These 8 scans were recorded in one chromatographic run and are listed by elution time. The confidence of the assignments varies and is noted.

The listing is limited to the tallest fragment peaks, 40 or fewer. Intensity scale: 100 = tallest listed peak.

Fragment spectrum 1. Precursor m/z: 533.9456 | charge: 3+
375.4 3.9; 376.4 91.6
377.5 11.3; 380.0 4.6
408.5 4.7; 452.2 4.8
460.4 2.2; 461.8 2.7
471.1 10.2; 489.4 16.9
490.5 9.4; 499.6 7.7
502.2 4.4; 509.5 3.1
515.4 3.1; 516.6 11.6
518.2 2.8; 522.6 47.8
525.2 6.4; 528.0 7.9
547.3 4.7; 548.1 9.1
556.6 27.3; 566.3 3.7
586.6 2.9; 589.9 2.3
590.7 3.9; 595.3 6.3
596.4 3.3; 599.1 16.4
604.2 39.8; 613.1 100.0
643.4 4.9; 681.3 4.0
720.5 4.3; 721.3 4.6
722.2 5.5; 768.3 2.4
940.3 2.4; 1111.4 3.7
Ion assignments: 376.4: y1; 377.5: y1 M+1; 460.4: y7(2+); 471.1: b9(2+); 489.4: y2; 548.1: b5-H2O or b11-NH3(2+); 556.6: b11(2+); 566.3: b5; 604.2: b12-H2O(2+) or b12-NH3(2+); 613.1: b12(2+); 643.4: y4-NH3; 681.3: b6; 768.3: b7; 940.3: b9; 1111.4: b11
Leading candidate: LHSDIDSGDGNIK[+229.1629]
Confidence in the match: probable

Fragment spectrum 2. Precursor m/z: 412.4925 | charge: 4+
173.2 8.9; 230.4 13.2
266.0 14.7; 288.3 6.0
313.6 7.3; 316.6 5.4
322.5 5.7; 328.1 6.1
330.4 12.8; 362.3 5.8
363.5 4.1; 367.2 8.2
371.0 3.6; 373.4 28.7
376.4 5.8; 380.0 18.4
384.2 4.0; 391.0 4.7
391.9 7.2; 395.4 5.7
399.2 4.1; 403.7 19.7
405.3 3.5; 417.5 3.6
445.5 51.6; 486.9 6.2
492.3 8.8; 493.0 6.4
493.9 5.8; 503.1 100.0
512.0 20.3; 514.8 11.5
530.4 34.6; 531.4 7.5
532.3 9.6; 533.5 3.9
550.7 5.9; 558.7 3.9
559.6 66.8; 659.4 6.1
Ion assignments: 173.2: b2; 266.0: b3(2+); 288.3: y2; 373.4: y7(3+); 380.0: b5(2+); 417.5: y3; 445.5: y5(2+); 503.1: y6(2+); 530.4: b3; 531.4: b3 M+1; 532.3: y4; 533.5: y4 M+1; 559.6: y7(2+)
Leading candidate: DGK[+229.1629]LDK[+229.1629]DEIR
Confidence in the match: secure

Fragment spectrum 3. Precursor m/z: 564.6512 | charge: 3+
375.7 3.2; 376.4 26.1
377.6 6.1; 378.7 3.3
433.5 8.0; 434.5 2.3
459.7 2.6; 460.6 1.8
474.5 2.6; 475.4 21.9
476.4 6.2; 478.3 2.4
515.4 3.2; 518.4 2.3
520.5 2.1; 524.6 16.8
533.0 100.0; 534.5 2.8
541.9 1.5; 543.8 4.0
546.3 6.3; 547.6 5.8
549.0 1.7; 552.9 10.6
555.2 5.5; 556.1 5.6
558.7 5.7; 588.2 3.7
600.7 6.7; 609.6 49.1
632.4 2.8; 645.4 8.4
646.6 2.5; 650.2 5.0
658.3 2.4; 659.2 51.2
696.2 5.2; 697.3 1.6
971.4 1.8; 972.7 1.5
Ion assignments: 376.4: y1; 377.6: y1 M+1; 459.7: b6(2+); 475.4: y2; 476.4: y2 M+1; 518.4: b2; 524.6: b7(2+); 552.9: b8(2+); 609.6: b9(2+); 645.4: y4; 646.6: y4 M+1; 659.2: b10(2+)
Leading candidate: K[+229.1629]C[+57.0215]PSDTEGLVK[+229.1629]
Confidence in the match: uncertain
Other contenders: [+229.1629]-KC[+57.0215]PSDTEGLVK[+229.1629] - outside chance
These differ only in where the modification sits.

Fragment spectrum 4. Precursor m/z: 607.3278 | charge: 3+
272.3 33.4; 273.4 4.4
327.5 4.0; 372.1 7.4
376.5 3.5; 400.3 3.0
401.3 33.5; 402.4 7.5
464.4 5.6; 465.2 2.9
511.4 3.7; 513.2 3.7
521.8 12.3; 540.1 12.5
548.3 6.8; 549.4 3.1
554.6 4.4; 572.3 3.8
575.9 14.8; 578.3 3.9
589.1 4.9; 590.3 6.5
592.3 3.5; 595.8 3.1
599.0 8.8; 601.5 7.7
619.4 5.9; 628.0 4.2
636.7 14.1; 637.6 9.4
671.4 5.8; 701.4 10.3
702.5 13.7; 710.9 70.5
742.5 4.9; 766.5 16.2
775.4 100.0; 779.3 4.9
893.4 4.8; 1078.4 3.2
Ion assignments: 272.3: y2; 400.3: b6(2+); 401.3: y3; 402.4: y3 M+1; 464.4: b7(2+); 511.4: y8(2+); 521.8: b8(2+); 540.1: y9(2+); 548.3: y4; 549.4: y4 M+1; 572.3: b3; 619.4: y5; 628.0: b10-H2O(2+); 636.7: b10(2+); 671.4: b4; 701.4: b11-H2O(2+); 710.9: b11(2+); 742.5: b5; 779.3: y6; 893.4: y7; 1078.4: y9
Leading candidate: K[+229.1629]ITVAGQNC[+57.0215]AFEPR
Confidence in the match: probable
Other contenders: [+229.1629]-KITVAGQNC[+57.0215]AFEPR - outside chance
These differ only in where the modification sits.

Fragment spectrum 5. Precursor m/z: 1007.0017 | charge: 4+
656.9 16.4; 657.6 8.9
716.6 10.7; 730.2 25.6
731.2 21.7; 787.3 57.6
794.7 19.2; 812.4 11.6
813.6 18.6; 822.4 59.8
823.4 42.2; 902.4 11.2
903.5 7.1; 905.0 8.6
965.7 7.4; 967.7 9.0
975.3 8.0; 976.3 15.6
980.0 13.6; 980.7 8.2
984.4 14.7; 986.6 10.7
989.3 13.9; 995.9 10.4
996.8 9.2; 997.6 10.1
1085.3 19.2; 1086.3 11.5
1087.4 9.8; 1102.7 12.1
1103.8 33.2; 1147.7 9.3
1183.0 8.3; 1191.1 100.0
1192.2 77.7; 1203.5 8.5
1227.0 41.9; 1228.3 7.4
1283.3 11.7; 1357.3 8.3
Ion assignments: 656.9: b9(2+); 730.2: b10(2+); 787.3: b11(2+); 794.7: y19(3+); 822.4: b12(2+); 905.0: y22(3+); 980.0: y15(2+) or y24(3+); 1085.3: y17(2+); 1191.1: y19(2+); 1227.0: y20(2+); 1283.3: y21(2+)
Leading candidate: [+229.1629]-AHMEDNC[+57.0215]PQFLAPDPLVIPMNHETEVTFQGK[+229.1629] at M+1
Confidence in the match: probable

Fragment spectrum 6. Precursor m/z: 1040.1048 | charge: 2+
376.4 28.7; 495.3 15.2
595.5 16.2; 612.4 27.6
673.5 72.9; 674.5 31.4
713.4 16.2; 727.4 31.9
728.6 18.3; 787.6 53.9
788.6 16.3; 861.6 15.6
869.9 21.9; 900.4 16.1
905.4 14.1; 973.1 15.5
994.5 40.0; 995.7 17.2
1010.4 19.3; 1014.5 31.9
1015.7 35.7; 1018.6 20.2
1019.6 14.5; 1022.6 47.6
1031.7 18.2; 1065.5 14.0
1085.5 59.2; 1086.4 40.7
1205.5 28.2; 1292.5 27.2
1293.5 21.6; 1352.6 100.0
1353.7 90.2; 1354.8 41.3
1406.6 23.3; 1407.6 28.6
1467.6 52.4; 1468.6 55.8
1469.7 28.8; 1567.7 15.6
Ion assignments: 376.4: y1; 495.3: b5-H2O; 612.4: b6; 673.5: y4; 674.5: y4 M+1; 727.4: b7; 728.6: b7 M+1; 787.6: y5; 788.6: y5 M+1; 869.9: y15(2+); 900.4: y6; 994.5: b10; 995.7: b10 M+1; 1014.5: y7; 1065.5: b11; 1085.5: y8; 1086.4: y8 M+1; 1292.5: b13; 1293.5: b13 M+1; 1352.6: y11; 1353.7: y11 M+1; 1406.6: b14; 1467.6: y12; 1468.6: y12 M+1
Leading candidate: NILTAVDPAVANLNPSLK[+229.1629]
Confidence in the match: secure

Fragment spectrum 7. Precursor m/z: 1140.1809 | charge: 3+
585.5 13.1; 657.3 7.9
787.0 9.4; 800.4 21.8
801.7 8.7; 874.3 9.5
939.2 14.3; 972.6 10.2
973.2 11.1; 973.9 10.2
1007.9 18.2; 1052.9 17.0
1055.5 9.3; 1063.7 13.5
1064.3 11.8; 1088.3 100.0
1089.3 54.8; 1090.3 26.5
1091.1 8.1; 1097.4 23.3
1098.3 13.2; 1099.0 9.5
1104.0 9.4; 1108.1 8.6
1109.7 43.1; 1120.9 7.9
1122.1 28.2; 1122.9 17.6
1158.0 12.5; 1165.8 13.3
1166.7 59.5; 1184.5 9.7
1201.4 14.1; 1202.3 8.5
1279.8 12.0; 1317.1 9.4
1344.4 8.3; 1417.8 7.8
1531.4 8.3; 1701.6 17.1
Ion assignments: 800.4: b5; 973.2: y9-H2O or b15(2+); 1052.9: b16(2+); 1088.3: y10; 1089.3: y10 M+1; 1097.4: b8; 1098.3: b8 M+1; 1109.7: b17(2+); 1184.5: b9; 1201.4: y11; 1202.3: y11 M+1; 1317.1: b21(2+); 1417.8: y25(2+)
Leading candidate: [+229.1629]-ELITNPAESC[+57.0215]EDINEC[+57.0215]LLPGFSC[+57.0215]GDFAM
Confidence in the match: probable

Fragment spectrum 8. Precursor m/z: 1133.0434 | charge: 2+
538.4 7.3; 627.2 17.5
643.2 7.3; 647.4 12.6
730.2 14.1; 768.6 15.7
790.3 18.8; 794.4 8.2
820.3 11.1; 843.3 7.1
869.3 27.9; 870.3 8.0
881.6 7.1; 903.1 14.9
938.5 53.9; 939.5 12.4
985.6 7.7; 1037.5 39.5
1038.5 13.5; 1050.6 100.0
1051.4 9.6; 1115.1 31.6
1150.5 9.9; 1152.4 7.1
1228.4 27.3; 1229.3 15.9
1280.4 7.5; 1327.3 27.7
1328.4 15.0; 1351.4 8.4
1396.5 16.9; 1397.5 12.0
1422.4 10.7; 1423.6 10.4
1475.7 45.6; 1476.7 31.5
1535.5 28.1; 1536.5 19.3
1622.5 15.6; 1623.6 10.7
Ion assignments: 643.2: y5; 730.2: y6; 843.3: y7; 869.3: b5; 870.3: b5 M+1; 938.5: a6; 985.6: y9; 1152.4: b7; 1280.4: b8; 1351.4: b9; 1396.5: y12; 1397.5: y12 M+1; 1422.4: b10; 1535.5: b11; 1536.5: b11 M+1; 1622.5: b12; 1623.6: b12 M+1
Leading candidate: [+229.1629]-EAEYM[+15.9949]PWQAALSSLNYF
Confidence in the match: favoured

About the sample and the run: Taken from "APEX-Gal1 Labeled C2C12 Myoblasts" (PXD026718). Organism(s): Mus musculus. Conditions of this sample: strain: C2C12; material: myoblast cells; treatment: APEX-galectin-1 proximity labeling; extract: streptavidin enrichment of biotinylated proteins. Proteolytic enzyme: trypsin. Acquisition: CID on Orbitrap Fusion. MS2 resolution: low (0.5 m/z tolerance).